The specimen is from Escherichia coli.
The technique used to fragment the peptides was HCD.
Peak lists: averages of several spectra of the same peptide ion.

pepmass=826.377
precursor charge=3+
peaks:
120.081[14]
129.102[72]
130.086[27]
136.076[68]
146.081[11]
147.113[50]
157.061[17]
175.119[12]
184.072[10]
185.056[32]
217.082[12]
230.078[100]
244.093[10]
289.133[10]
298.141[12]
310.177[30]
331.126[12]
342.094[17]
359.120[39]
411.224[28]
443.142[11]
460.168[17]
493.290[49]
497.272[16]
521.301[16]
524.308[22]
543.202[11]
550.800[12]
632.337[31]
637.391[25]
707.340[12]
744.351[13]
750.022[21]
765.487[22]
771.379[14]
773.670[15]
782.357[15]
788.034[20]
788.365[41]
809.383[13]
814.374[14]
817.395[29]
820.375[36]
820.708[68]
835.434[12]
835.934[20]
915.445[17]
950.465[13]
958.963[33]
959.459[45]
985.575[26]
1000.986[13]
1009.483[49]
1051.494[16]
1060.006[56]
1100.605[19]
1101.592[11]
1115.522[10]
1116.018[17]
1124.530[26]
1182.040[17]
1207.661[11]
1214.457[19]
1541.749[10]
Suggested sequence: NN(+0.98)ETTSC(+57.02)KYDYDGYKILTYK 0.50; or N(+0.98)NETTSC(+57.02)KYDYDGYKILTYK 0.50
The peaks do not settle the modification site.
Species: Escherichia coli
Assigned peaks (best match):
y1+	147.113
y2+	310.177
y3+	411.224
y4+	524.308
y5+	637.391
y6+	765.487
y8+	985.575
y8++	493.290
y9+	1100.605
y9++	550.800
y10++	632.337
y12+	1541.749
y12++	771.379
y13++	835.434
y14++	915.445
y15++	958.963
y16++	1009.483
y17++	1060.006
y18++	1124.530
y18+++	750.022
y19++	1182.040
y19+++	788.365
b2+	230.078
b3+	359.120
b4+	460.168
b10+	1214.457
y1-H2O+	129.102
y1-NH3+	130.086
y17-NH3++	1051.494
y18-H2O++	1115.522
y18-NH3++	1116.018
b3-NH3+	342.094
b4-NH3+	443.142
b5-H2O+	543.202
a3+	331.126
prec-H2O+++	820.375
prec-NH3+++	820.708
int C(+57.02)K	289.133
imm(Y)	136.076
y13++ M+1	835.934
y15++ M+1	959.459
y9+ M+1	1101.592